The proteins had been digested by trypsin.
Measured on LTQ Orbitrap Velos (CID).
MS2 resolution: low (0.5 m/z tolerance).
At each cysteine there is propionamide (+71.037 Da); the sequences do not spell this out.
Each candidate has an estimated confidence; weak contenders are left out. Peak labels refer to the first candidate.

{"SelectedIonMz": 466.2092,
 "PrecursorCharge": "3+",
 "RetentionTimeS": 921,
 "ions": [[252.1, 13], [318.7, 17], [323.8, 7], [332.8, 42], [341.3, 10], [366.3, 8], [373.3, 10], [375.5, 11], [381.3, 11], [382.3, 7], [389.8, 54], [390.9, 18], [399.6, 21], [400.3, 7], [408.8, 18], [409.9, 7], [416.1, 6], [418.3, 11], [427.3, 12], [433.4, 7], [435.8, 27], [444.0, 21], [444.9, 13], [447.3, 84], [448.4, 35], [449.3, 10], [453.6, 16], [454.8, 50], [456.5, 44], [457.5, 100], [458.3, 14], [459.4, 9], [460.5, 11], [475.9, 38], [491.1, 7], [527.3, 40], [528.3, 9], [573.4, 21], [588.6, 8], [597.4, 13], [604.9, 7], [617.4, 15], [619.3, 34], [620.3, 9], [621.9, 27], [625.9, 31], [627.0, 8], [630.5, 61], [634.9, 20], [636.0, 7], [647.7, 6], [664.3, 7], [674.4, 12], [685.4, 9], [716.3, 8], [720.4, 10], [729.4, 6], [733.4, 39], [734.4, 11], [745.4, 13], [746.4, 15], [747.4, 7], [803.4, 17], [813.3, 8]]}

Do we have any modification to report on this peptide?
No modification to report.

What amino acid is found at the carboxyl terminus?
Lysine (K).

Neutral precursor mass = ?
That works out to 1395.606 Da: (m/z − 1.00728) × 3.

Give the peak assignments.
447.3  y(4)
619.3  y(6)
733.4  y(7)
435.8  y(8)++
573.4  y(10)++
630.5  y(11)++
252.1  b(2)
527.3  b(4)
664.3  b(5)
332.8  b(5)++
389.8  b(6)++
418.3  b(7)++
475.9  b(8)++
597.4  b(10)++
625.9  b(11)++
716.3  y(7)-NH3
460.5  precursor-H2O+++
448.4  y(4) isotope
528.3  b(4) isotope
620.3  y(6) isotope
734.4  y(7) isotope

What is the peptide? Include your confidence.
HNFQHNGDWGGK
Confidence: secure
Other candidates: none close

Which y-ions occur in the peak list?
y4, y6, y7, y8, y10 and y11.

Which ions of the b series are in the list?
b2, b4, b5, b6, b7, b8, b10 and b11.